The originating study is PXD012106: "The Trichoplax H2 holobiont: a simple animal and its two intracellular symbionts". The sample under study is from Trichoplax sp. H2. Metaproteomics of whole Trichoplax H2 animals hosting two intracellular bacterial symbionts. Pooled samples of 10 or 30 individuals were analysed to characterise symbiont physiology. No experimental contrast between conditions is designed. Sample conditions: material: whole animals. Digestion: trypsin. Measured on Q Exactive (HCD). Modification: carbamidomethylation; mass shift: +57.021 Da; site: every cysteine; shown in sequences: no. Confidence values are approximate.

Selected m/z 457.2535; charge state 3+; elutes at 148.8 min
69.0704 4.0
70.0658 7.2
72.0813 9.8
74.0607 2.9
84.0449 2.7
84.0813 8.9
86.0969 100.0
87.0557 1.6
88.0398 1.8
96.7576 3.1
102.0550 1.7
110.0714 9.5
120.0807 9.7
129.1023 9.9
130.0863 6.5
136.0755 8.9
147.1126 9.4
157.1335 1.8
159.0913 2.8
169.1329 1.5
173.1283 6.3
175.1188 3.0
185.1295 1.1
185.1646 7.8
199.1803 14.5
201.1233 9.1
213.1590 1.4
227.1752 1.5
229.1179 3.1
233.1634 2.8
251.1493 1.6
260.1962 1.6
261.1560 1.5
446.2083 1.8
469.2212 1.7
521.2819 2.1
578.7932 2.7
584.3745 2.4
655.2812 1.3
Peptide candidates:
* LIANDGHEFIIK [0.85]
PTMs: none
Molecular formula: C63H100N16O18
Cleavages seen: 3 of 11
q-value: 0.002
Protein match: Elongin-C (TRIADDRAFT_37956, B3S185)
Protein positions: 27-38
Order not fixed by the main ion series: A3-I10
Peak labels: y1 (147.1126), y1++ (74.0607), y2 (260.1962), b2 (227.1752), y1-H2O (129.1023), y1-NH3 (130.0863), a2 (199.1803), int. IA-CO (157.1335), int. IA (185.1295), imm. E-H2O (84.0449), imm. K-NH3 (84.0813), imm. L/I (86.0969), imm. N (87.0557), imm. D (88.0398), imm. E (102.0550), imm. H (110.0714), imm. F (120.0807)